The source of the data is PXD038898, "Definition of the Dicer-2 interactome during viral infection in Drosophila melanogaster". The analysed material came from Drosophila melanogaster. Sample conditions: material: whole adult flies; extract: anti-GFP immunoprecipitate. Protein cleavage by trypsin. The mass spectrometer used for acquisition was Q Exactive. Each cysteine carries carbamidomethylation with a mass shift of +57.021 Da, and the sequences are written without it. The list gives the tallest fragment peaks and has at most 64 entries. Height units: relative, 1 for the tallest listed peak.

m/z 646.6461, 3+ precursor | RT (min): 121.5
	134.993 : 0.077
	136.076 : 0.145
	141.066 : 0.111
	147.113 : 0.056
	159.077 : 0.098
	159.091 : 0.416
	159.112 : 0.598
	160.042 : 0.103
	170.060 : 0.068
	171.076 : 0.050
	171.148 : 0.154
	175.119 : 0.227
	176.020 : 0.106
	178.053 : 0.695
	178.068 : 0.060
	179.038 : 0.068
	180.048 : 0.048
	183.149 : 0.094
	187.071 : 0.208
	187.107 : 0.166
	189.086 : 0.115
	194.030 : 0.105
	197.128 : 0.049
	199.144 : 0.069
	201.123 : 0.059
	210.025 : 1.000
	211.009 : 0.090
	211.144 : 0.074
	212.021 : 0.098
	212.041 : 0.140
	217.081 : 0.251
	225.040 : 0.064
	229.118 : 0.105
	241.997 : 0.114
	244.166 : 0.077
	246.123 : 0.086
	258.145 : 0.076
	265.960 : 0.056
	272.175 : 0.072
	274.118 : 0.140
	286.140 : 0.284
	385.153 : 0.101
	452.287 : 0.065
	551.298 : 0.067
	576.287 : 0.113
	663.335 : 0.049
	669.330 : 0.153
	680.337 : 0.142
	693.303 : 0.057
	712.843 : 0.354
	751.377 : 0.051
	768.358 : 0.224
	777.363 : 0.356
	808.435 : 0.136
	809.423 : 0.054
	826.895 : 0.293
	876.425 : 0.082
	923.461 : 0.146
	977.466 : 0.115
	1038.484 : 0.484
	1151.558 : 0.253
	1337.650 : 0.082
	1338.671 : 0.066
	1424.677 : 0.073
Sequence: ADVVESWIDDKENYVR, probability 99%
Modifications: none
Theoretical neutral mass: 1936.9167 Da
Precursor error: -0.1 ppm
Share of listed intensity explained: 53%
Protein: Spectrin alpha chain (alpha-Spec, P13395)
Position in protein: 1933-1948
Organism: Drosophila melanogaster
Residues the ladder does not order: A1-D2, N13-V15
Fragment assignments: Imm-Y = 136.076, a2 = 159.077, Imm-W = 159.091, internal-VV-CO = 171.148, y1 = 175.119, b2 = 187.071, internal-ES-CO = 189.086, internal-VV = 199.144, internal-VE-CO = 201.123, internal-ES = 217.081, internal-VE = 229.118, internal-SW-CO = 246.123, a3 = 258.145, internal-SW = 274.118, b3 = 286.140, y4 = 551.298, y9 2+ = 576.287, y10 2+ = 669.330, y5 = 680.337, y11 2+ = 712.843, y12-H2O 2+ = 768.358, y12 2+ = 777.363, y6 = 808.435, y13 2+ = 826.895, y14 2+ = 876.425, y7 = 923.461, y8 = 1038.484, y9 = 1151.558, y10 = 1337.650, y11 = 1424.677